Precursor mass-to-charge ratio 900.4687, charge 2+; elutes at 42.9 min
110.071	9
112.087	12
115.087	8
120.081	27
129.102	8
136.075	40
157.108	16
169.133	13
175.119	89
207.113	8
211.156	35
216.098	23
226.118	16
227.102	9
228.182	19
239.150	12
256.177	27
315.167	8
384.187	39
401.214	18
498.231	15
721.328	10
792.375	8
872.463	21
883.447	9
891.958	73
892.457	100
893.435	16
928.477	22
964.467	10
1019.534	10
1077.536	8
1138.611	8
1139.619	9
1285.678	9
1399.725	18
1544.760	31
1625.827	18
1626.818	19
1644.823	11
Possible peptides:
1. RVPQNWFPIFNPER, secure, 99%
Modifications: none; Elemental formula: C85H122N24O20; Bonds covered: 7 of 13; Protein: Mitochondrial genome maintenance exonuclease 1 (MGME1, Q9BQP7); Position in protein: 95-108; Observed mass: 1798.923 Da
Assignments: 112.087 = R-NH3 immonium; 120.081 = F immonium; 157.108 = y1-H2O+; 175.119 = y1+; 226.118 = int(PQ); 227.102 = int(PE); 228.182 = a2+; 239.150 = b2-NH3+; 256.177 = b2+; 384.187 = y3-NH3+; 401.214 = y3+; 498.231 = y4-NH3+; 872.463 = y7+; 891.958 = precursor-NH3++; 892.457 = precursor-NH3++ 13C; 928.477 = b7+; 1019.534 = y8+; 1138.611 = b9+; 1139.619 = b9+ 13C; 1285.678 = b10+; 1399.725 = b11+; 1544.760 = y12+; 1625.827 = b13+; 1626.818 = y13-NH3+

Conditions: The sample comes from Homo sapiens. The sample: run type: fraction series; strain: HCCLM3; material: cells; health: hepatocellular carcinoma; method: Q Exactive, data-dependent LC-MS/MS. Fragmentation used: HCD.